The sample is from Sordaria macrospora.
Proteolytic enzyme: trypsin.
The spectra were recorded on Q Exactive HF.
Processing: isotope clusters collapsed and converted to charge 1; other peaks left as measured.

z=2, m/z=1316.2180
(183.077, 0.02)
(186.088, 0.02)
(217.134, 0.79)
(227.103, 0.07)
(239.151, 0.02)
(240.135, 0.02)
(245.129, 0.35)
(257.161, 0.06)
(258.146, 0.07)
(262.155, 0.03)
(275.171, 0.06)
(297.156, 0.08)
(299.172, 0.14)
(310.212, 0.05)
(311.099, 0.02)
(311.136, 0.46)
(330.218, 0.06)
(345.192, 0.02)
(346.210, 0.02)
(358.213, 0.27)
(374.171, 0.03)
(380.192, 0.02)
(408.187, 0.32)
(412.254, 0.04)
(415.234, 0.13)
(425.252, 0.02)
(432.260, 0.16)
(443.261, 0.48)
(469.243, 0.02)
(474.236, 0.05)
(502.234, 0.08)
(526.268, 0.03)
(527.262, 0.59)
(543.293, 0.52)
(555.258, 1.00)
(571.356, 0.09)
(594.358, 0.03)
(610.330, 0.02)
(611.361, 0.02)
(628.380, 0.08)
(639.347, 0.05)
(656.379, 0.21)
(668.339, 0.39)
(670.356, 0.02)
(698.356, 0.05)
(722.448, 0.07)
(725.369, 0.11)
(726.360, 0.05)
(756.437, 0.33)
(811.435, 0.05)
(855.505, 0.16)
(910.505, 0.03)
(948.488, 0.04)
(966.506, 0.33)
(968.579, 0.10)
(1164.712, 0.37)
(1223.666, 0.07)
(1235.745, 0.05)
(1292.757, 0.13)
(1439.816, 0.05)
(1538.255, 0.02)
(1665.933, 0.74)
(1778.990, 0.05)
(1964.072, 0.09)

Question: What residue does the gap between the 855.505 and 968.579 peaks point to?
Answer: The spacing of 113.074 matches leucine or isoleucine (L/I), whose residue mass is 113.084.

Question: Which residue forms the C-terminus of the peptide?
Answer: Lysine, symbol K.

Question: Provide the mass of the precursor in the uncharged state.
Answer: Applying (m/z − 1.00728) × 2 yields 2630.421 Da.

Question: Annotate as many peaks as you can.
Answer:
  275.171 y2+ +QK
  346.210 y3+ +A
  443.261 y4+ +P
  571.356 y5+ +K
  756.437 y7+ +GQ
  855.505 y8+ +V
  968.579 y9+ +I
  1164.712 y11+ +PV
  1235.745 y12+ +A
  1292.757 y13+ +G
  1665.933 y16+ +PEF
  1964.072 y19+ +GQL
  183.077 b2+ +[Gln->pyro-Glu]-QA
  311.136 b3+ +Q
  408.187 b4+ +P
  555.258 b5+ +F
  668.339 b6+ +L
  725.369 b7+ +G
  966.506 b9+ +QL
  257.161 y2-H2O+
  258.146 y2-NH3+
  425.252 y4-H2O+
  948.488 b9-H2O+
  380.192 a4+
  527.262 a5+
  186.088 int GQ
  217.134 int PF-CO
  227.103 int PE
  245.129 int PF
  297.156 int AQP
  299.172 int LGQ
  310.212 int PVI
  358.213 int PFL
  374.171 int PEF
  412.254 int LGQL
  415.234 int PFLG
  543.293 int PFLGQ
  594.358 int PVIVGQ
  656.379 int PFLGQL

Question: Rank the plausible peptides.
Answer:
  [Gln->pyro-Glu]-QAQPFLGQLPEFGAPVIVGQKPAQK (very high)